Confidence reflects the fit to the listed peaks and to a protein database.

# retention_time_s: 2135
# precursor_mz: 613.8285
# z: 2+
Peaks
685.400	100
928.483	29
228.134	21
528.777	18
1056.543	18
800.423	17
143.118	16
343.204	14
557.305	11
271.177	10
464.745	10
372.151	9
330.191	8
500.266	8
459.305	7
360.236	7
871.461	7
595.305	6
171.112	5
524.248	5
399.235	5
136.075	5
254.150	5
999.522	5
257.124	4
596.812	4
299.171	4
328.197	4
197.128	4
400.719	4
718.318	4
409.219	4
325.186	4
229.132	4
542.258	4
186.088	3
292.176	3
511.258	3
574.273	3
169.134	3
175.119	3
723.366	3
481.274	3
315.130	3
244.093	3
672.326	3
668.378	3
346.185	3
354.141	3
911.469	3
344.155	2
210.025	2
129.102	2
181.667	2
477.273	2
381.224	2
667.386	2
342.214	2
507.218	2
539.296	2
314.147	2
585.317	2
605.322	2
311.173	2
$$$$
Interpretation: GLGAGADPEVGRK
Match probability: 0.99
Formula: C51H87N17O18; Calculated mass: 1225.6415 Da; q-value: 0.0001; Source protein: Cell division protein FtsZ (ftsZ, P9WN95); Measured neutral mass: 1225.642 Da; Residues whose order the peaks leave open: P8-E9, G11-K13
Assigned peaks: 360.236 [y3], 459.305 [y4], 685.400 [y6], 343.204 [y6^2+], 800.423 [y7], 400.719 [y7^2+], 871.461 [y8], 928.483 [y9], 464.745 [y9^2+], 999.522 [y10], 500.266 [y10^2+], 1056.543 [y11], 528.777 [y11^2+], 585.317 [y12^2+], 171.112 [b2], 228.134 [b3], 299.171 [b4], 542.258 [b7], 129.102 [y1-18], 667.386 [y6-18], 668.378 [y6-17], 911.469 [y9-17], 409.219 [b6-18], 524.248 [b7-18], 143.118 [a2], 271.177 [a4], 605.322 [p-17^2+], 186.088 [GAG internal], 244.093 [GAD internal], 257.124 [GAGA internal], 315.130 [AGAD internal], 539.296 [PEVGR internal]

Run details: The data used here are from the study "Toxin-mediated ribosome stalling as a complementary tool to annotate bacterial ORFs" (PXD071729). Organism of origin: Mycobacterium tuberculosis H37Rv. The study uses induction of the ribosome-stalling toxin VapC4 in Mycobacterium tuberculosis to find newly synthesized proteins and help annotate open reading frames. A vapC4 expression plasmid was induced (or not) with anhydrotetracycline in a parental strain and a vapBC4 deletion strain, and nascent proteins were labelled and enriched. Digestion: trypsin. MS used: Orbitrap Eclipse.